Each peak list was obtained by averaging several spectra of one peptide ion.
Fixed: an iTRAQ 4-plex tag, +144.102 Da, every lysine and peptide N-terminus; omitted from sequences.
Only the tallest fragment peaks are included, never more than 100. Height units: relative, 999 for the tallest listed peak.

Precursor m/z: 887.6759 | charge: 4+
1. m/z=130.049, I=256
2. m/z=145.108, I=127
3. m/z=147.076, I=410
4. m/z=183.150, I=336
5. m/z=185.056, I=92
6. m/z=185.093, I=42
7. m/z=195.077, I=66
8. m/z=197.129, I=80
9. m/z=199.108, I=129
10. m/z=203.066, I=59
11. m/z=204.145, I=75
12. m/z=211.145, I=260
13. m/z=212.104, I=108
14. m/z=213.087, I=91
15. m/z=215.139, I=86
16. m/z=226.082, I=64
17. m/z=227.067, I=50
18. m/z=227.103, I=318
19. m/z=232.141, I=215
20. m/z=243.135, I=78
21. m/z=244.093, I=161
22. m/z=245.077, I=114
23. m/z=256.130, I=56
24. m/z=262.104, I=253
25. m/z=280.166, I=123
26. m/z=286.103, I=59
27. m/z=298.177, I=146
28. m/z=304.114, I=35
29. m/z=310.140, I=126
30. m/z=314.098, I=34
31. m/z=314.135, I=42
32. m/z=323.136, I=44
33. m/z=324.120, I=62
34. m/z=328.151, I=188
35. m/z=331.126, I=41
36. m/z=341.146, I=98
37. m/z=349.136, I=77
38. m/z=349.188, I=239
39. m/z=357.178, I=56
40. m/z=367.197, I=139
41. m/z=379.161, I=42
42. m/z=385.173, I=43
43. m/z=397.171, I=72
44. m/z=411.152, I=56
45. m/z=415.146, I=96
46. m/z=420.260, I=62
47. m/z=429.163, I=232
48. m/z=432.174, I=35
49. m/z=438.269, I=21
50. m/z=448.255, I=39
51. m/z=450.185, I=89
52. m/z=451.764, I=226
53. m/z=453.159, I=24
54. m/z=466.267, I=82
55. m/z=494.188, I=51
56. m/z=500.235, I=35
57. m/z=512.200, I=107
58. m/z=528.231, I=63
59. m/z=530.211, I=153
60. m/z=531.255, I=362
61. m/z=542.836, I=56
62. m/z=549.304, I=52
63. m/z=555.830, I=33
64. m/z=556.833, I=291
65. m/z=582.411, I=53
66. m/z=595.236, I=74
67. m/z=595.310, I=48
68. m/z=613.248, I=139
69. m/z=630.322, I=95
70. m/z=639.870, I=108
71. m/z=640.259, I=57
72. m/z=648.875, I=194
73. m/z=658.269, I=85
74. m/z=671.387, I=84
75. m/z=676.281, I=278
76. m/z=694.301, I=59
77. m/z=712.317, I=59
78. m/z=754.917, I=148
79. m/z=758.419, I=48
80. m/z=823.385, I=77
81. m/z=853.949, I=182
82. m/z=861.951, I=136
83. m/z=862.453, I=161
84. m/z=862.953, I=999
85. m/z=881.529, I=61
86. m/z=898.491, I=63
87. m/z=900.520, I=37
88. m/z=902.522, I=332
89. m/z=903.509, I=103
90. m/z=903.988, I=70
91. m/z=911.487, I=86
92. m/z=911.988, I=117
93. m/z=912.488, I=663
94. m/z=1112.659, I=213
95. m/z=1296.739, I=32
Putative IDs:
- SPSDVKPLPSPDTDVPLSS(ph)VEIENPETSDQ 40%
- SPSDVKPLPSPDTDVPLS(ph)SVEIENPETSDQ 40%
- something else 20%
What each peak is (first sequence): y1-NH3 = 130.049 | cleaved tag = 145.108 | y1 = 147.076 | internal PL-CO = 183.150 | internal SD-H2O = 185.056 | internal PS = 185.093 | internal VP = 197.129 | internal PE-CO = 199.108 | internal SD = 203.066 | a1 = 204.145 | internal PL = 211.145 | internal NP = 212.104 | internal PD = 213.087 | internal EI-CO = 215.139 | internal PE = 227.103 | b1 = 232.141 | internal EI = 243.135 | y2-H2O = 244.093 | y2-NH3 = 245.077 | y2 = 262.104 | internal LPS-H2O = 280.166 | internal TSD-H2O = 286.103 | internal LPS = 298.177 | internal TSD = 304.114 | internal PET-H2O = 310.140 | internal PDT = 314.135 | internal ENP-H2O = 323.136 | internal PET = 328.151 | y3-H2O = 331.126 | internal ENP = 341.146 | y3 = 349.136 | internal IEN = 357.178 | internal PSPD = 397.171 | internal PDTD = 429.163 | y4-H2O = 432.174 | y4 = 450.185 | b6++ = 451.764 | internal PDTDV = 528.231 | internal PETSD = 530.211 | b4 = 531.255 | b8++ = 556.833 | internal VKPL = 582.411 | internal PSPDTD = 613.248 | b5 = 630.322 | b10-H2O++ = 639.870 | b10++ = 648.875 | y6-H2O = 658.269 | internal PSDVK = 671.387 | y6 = 676.281 | b12++ = 754.917 | b14-H2O++ = 853.949 | b14++ = 862.953 | b6 = 902.522 | b15++ = 912.488 | b8 = 1112.659 | b10 = 1296.739

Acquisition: The sample derives from Plasmodium falciparum. Peptide fragmentation: HCD.